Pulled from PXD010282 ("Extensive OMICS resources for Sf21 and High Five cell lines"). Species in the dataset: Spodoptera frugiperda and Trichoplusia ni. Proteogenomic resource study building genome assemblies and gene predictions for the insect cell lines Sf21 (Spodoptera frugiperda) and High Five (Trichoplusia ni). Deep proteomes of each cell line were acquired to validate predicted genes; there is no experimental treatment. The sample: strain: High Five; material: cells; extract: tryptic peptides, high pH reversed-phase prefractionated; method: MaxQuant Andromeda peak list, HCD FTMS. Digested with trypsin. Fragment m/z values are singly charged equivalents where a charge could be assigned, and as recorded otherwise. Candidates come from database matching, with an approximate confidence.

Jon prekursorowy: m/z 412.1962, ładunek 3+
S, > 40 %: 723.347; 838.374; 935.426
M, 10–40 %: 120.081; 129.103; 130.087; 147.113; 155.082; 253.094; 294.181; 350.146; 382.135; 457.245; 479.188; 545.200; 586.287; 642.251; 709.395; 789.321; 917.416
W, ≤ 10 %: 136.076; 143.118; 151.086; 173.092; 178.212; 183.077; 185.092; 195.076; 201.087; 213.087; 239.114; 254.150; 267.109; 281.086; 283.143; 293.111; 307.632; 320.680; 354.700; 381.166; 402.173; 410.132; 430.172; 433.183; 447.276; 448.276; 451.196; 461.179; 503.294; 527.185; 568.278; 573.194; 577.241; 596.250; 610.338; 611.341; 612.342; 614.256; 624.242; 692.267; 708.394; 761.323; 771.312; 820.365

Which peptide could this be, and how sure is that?
EAVPDHEYFK [99%]

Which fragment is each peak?
y1 (147.113), y2 (294.181), y3 (457.245), y4 (586.287), y5 (723.347), y6 (838.374), y7 (935.426), b2 (201.087), y1-H2O (129.103), y1-NH3 (130.087), y4-H2O (568.278), y6-H2O (820.365), y7-H2O (917.416), b2-H2O (183.077), a2 (173.092), int(PD-CO) (185.092), int(PD) (213.087), int(HE-CO) (239.114), int(DH) (253.094), int(HE) (267.109), int(EY) (293.111), int(PDH) (350.146), int(DHE) (382.135), int(HEY) (430.172), int(PDHE) (479.188), int(DHEY) (545.200), int(HEYF) (577.241), int(PDHEY) (642.251), int(PDHEYF) (789.321), imm. F (120.081), imm. Y (136.076)

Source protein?
Translin (LOC113504096, A0A7E5WPC1, Trichoplusia ni), residues 79 to 88.

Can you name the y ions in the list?
y1, y2, y3, y4, y5, y6 and y7.